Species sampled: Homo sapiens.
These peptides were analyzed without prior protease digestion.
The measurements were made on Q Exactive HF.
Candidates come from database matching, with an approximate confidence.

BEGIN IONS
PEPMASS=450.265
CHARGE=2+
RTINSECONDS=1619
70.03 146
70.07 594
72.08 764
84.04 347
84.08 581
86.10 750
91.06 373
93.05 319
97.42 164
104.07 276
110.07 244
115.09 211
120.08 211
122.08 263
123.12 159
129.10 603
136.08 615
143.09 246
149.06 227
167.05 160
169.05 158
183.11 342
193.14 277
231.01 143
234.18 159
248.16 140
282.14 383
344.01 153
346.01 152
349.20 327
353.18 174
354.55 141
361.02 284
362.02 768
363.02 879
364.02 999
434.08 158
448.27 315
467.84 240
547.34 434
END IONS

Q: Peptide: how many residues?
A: 9 residues in total.

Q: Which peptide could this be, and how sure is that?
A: (-17.03)-QVAAVVTTK
Probability: 99%

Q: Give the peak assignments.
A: 72.08 is imm(V); 84.04 is a1; 84.08 is imm(K-NH3); 129.10 is y1-H2O; 183.11 is a2; 248.16 is y2; 282.14 is b3; 349.20 is y3; 353.18 is b4; 448.27 is y4; 547.34 is y5

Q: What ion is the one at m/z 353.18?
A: The ion observed at m/z 353.18 is b4. It represents the first 4 residues (QVAA), charge 1+.

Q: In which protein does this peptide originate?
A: Monocarboxylate transporter 5 (SLC16A4, O15374), residues 130 to 138.